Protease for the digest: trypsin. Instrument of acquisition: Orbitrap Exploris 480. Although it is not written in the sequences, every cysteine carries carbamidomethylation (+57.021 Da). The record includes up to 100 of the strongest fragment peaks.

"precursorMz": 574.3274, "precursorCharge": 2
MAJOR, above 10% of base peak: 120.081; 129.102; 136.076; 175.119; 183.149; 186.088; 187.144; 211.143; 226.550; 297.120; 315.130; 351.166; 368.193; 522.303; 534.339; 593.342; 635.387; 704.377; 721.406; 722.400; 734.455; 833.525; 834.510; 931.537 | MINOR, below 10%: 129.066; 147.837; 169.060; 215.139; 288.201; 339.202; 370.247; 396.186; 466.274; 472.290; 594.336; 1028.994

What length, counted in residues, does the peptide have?
It has 10 residues.

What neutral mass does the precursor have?
The neutral mass is 1146.640 Da, from (m/z − 1.00728) × 2.

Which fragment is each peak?
175.119 y1; 288.201 y2; 534.339 y4; 635.387 y5; 734.455 y6; 833.525 y7; 315.130 b3; 370.247 y3-NH3; 472.290 y8-H2O++; 169.060 b2-H2O; 297.120 b3-H2O; 396.186 b4-H2O; 186.088 int(GQ); 120.081 imm(F)

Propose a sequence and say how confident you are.
EGQVVTFVLR (high)

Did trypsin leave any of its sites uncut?
No site was missed.

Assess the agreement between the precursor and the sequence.
A theoretical m/z of 574.3271 puts the error at +0.5 ppm.

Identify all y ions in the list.
y1, y2, y4, y5, y6 and y7.